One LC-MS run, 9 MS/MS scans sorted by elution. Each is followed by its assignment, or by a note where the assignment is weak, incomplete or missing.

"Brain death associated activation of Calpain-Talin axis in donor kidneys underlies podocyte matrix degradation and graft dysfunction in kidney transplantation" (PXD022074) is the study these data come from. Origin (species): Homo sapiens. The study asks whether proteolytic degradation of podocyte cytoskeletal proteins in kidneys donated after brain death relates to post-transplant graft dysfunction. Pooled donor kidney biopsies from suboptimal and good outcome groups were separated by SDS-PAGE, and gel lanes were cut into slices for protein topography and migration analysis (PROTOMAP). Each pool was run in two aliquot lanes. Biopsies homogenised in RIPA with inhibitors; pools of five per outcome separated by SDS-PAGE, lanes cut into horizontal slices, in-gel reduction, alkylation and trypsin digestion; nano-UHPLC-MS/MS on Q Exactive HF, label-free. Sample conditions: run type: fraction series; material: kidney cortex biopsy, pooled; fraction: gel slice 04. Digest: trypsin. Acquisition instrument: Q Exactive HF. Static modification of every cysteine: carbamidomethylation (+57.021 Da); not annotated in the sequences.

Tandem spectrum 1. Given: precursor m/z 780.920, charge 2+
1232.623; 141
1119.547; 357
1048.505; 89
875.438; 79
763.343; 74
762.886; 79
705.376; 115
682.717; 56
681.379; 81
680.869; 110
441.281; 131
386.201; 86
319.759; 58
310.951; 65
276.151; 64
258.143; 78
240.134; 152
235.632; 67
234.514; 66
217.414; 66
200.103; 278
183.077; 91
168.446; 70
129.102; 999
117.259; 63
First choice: AQKLADDLSTLQEK at M+1 - 90%
Bond coverage: 6 of 13 | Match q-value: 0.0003 | Neutral mass: 1559.825 Da (M+1 peak)
Ion assignments: 276.151 y2, 705.376 y6, 1048.505 y9, 1119.547 y10, 1232.623 y11, 680.869 y12^2+, 200.103 b2, 441.281 b4, 129.102 y1-H2O, 258.143 y2-H2O, 386.201 y3-H2O, 183.077 b2-NH3

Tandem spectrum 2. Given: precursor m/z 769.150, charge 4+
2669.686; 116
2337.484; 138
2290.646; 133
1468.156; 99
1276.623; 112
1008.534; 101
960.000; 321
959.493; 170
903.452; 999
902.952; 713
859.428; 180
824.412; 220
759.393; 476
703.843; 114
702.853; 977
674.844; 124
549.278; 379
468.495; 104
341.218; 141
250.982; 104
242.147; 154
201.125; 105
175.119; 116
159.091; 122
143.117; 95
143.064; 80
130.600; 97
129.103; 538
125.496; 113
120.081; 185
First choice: VKALEEQNELLSAELGGLRAQSADTSWR at M+2 - 65%; alternatively VKALEEQN(+0.98)ELLSAELGGLRAQSADTSWR at M+1 - 15%
A deamidated peptide is hard to tell from a heavier isotope of the unmodified one.
Neutral mass: 3072.571 Da (M+2 peak)
Ion assignments (best match): 175.119 y1, 549.278 y4, 702.853 y13^2+, 759.393 y14^2+, 859.428 y16^2+, 902.952 y17^2+, 959.493 y18^2+, 201.125 internal-LS, 341.218 internal-LGGL, 159.091 immonium W, 903.452 y17^2+ isotope, 960.000 y18^2+ isotope

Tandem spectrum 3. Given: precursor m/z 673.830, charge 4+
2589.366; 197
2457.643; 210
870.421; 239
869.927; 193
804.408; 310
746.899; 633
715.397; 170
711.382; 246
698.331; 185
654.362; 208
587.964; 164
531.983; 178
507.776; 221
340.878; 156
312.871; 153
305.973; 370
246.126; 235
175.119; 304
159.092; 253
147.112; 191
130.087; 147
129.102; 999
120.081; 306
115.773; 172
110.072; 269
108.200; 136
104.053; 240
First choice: KLEDFMSTMDANGERIHGLLEAGR at M+2 - 90%
Bond coverage: 7 of 23 | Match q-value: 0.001 | Neutral mass: 2691.291 Da (M+2 peak)
Ion assignments: 175.119 y1, 715.397 y7, 654.362 y12^2+, 711.382 y13^2+, 746.899 y14^2+, 804.408 y15^2+, 869.927 y16^2+, 104.053 immonium M, 110.072 immonium H, 120.081 immonium F, 870.421 y16^2+ isotope

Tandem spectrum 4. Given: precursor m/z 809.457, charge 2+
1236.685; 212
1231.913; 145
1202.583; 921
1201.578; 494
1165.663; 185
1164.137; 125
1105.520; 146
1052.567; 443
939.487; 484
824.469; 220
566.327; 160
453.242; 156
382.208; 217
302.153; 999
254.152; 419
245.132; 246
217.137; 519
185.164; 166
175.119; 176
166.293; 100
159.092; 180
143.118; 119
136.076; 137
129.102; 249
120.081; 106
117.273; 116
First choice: (+26.02)-LNQALLDLHALGSAR - 70%
Neutral mass: 1616.899 Da
Ion assignments: 175.119 y1, 824.469 y8, 939.487 y9, 1052.567 y10, 1165.663 y11, 1236.685 y12, 254.152 b2, 382.208 b3, 453.242 b4, 566.327 b5

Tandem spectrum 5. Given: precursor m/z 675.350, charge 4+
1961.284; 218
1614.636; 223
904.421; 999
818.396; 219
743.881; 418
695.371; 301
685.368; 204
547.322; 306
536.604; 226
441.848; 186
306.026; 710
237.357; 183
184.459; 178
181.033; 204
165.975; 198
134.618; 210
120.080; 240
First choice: LDRWDFAPPLPSDTFALAHTATVR at M+1 - 60%
Neutral mass: 2697.371 Da (M+1 peak)
Ion assignments: 547.322 y5, 695.371 y13^2+, 743.881 y14^2+, 904.421 b7, 120.080 immonium F

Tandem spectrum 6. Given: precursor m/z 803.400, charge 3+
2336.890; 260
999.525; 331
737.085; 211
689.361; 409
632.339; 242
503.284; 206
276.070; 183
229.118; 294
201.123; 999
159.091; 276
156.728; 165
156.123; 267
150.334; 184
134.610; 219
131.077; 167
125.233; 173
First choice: DLQKFLQDCQELSLWINEK at M+1 - 35%; alternatively DLQKFLQDCQ(+0.98)ELSLWINEK - 10%; alternatively DLQKFLQ(+0.98)DCQELSLWINEK - 10%
A deamidated peptide is hard to tell from a heavier isotope of the unmodified one.
Neutral mass: 2407.178 Da (M+1 peak)
Ion assignments (best match): 503.284 y4, 689.361 y5, 229.118 b2, 632.339 b5, 201.123 a2, 159.091 immonium W

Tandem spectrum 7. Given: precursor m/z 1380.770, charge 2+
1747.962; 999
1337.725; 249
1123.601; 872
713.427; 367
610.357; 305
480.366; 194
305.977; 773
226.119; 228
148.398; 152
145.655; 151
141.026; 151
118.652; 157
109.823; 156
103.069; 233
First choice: SFPAPQGTLLPTVLTLPTPDLPQTRV at M+1 - 55%
Neutral mass: 2759.525 Da (M+1 peak)
Ion assignments: 713.427 y6, 1123.601 y10, 1337.725 y12, 1747.962 y16, 226.119 internal-PQ, 610.357 internal-PQGTLL

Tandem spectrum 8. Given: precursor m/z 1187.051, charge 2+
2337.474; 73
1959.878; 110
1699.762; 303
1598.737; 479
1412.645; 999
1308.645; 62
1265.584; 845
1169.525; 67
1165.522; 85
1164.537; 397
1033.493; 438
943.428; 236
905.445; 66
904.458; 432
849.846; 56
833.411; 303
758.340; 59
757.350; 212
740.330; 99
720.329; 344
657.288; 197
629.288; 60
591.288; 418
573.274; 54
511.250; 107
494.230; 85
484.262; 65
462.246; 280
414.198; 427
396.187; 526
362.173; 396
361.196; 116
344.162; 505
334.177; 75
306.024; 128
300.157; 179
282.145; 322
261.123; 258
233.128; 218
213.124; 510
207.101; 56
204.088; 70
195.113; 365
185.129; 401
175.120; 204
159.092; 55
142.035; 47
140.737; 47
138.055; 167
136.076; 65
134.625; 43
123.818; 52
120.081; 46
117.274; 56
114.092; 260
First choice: (+42.01)-VASNPYTWFTMEALEETWR - 85%
Bond coverage: 17 of 18 | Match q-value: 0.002 | Neutral mass: 2372.087 Da
Ion assignments: 175.120 y1, 361.196 y2, 462.246 y3, 591.288 y4, 720.329 y5, 833.411 y6, 904.458 y7, 1033.493 y8, 1164.537 y9, 1265.584 y10, 1412.645 y11, 1598.737 y12, 1699.762 y13, 1959.878 y15, 213.124 b2, 300.157 b3, 414.198 b4, 511.250 b5, 573.274 y4-H2O, 195.113 b2-H2O, 282.145 b3-H2O, 396.187 b4-H2O, 494.230 b5-NH3, 657.288 b6-NH3, 757.350 b7-H2O, 758.340 b7-NH3, 943.428 b8-H2O, 114.092 a1, 185.129 a2, 233.128 internal-PY-CO, 261.123 internal-PY, 344.162 internal-PYT-H2O, 362.173 internal-PYT, 120.081 immonium F, 136.076 immonium Y, 159.092 immonium W

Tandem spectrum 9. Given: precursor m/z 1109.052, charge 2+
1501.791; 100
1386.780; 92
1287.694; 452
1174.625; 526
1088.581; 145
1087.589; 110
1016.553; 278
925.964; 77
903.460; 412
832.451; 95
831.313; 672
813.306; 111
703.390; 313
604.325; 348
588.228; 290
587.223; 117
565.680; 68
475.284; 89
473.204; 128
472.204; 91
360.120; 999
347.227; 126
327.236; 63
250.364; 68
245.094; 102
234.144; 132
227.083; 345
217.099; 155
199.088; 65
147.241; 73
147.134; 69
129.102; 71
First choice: (+42.01)-AMDLDQDVLSALAEVEQLSK - 90%
Bond coverage: 16 of 19 | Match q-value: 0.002 | Neutral mass: 2216.089 Da
Ion assignments: 234.144 y2, 347.227 y3, 475.284 y4, 604.325 y5, 703.390 y6, 903.460 y8, 1016.553 y9, 1087.589 y10, 1174.625 y11, 1287.694 y12, 1386.780 y13, 1501.791 y14, 245.094 b2, 360.120 b3, 473.204 b4, 588.228 b5, 831.313 b7, 129.102 y1-H2O, 227.083 b2-H2O, 813.306 b7-H2O, 217.099 a2, 472.204 internal-DLDQ